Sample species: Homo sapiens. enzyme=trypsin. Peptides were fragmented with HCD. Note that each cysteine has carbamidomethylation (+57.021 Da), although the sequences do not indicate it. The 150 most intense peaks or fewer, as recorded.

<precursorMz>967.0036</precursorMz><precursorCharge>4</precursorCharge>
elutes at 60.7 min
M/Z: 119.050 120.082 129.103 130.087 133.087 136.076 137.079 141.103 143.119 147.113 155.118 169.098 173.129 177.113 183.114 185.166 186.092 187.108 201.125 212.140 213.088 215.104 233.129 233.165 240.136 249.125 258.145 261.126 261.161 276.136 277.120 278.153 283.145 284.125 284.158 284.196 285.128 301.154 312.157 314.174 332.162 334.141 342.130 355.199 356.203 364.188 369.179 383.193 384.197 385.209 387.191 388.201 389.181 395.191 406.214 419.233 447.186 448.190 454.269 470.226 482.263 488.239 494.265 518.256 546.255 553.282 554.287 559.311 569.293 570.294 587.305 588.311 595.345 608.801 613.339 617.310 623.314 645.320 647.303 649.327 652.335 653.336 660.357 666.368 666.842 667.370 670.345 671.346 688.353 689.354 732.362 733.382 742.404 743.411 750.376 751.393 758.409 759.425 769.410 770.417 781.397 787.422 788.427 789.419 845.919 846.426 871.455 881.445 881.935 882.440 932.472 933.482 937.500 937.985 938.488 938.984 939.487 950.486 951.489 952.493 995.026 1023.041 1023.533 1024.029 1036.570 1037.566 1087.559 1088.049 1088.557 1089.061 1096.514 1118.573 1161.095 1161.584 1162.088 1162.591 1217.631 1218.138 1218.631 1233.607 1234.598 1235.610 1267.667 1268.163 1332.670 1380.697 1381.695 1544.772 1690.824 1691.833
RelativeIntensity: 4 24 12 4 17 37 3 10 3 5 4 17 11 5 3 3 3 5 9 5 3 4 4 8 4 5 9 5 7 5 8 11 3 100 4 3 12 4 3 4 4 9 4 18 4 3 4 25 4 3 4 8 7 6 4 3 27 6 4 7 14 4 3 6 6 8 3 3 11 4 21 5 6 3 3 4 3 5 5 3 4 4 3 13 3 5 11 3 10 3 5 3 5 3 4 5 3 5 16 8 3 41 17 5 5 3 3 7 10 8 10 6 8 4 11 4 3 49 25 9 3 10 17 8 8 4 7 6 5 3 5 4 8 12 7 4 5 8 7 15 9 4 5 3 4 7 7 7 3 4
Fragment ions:
- y1 +K, 147.113
- y2 +M, 278.153
- y3 +Q, 406.214
- y4 +F, 553.282
- y5 +L, 666.368
- y6 +D, 781.397
- y7 +R, 937.500
- y8 +V, 1036.570
- y11 +SQE, 1380.697
- y13 +FY, 1690.824
- y13++, 845.919
- y14++ +A, 881.445
- y15++ +L, 937.985
- y17++ +GI, 1023.041
- y18++ +E, 1087.559
- y19++ +F, 1161.095
- y20++ +L, 1217.631
- b2 +KE, 258.145
- b3 +E, 387.191
- b4 +T, 488.239
- b5 +V, 587.305
- b6 +T, 688.353
- b7 +V, 787.422
- b8 +Y, 950.486
- b10 +PA, 1118.573
- b11 +D, 1233.607
- b11++, 617.310
- b12 +V, 1332.670
- b12++, 666.842
- y1-H2O, 129.103
- y1-NH3, 130.087
- y2-NH3, 261.126
- y3-H2O, 388.201
- y3-NH3, 389.181
- b2-H2O, 240.136
- b3-H2O, 369.179
- b4-H2O, 470.226
- b5-H2O, 569.293
- b6-H2O, 670.345
- b7-H2O, 769.410
- b7-H2O++, 385.209
- b8-H2O, 932.472
- b11-NH3++, 608.801
- a5, 559.311
- a6, 660.357
- a7, 759.425
- int. PA-CO, 141.103
- int. PA, 169.098
- int. TV-CO, 173.129
- int. TV-H2O, 183.114
- int. DV-CO, 187.108
- int. TV, 201.125
- int. DV, 215.104
- int. LF-CO, 233.165
- int. FE-CO, 249.125
- int. LF, 261.161
- int. FQ, 276.136
- int. FE, 277.120
- int. PAD, 284.125
- int. DVV, 314.174
- int. YPA, 332.162
- int. FEG, 334.141
- int. TVY, 364.188
- int. PADV, 383.193
- int. PADVV, 482.263
- int. PADVVL, 595.345
- Imm-F, 120.082
- Imm-Y, 136.076
- Imm-Y 13C, 137.079
- int. PAD 13C, 285.128
- int. PADV 13C, 384.197
- y4 13C, 554.287
- b5-H2O 13C, 570.294
- b5 13C, 588.311
- y5 13C, 667.370
- b6-H2O 13C, 671.346
- b6 13C, 689.354
- b7-H2O 13C, 770.417
- b7 13C, 788.427
- y13++ 13C, 846.426
- b8-H2O 13C, 933.482
- b8 13C, 951.489
- b8 13C2, 952.493
- y8 13C, 1037.566
- y20++ 13C, 1218.138
- y20++ 13C2, 1218.631
- y11 13C, 1381.695
- y13 13C, 1691.833
Proposed peptide: KEETVTVYPADVVLFEGILAFYSQEVRDLFQMK
ID confidence: almost certain, 99%
Modified residues: none | Molecular formula: C179H274N40O53S | Bonds covered: 26 of 32 | Protein's organism: Homo sapiens | Residues whose order the peaks leave open: K1-E2, P9-A10, G17-I18, F21-Y22, S23-E25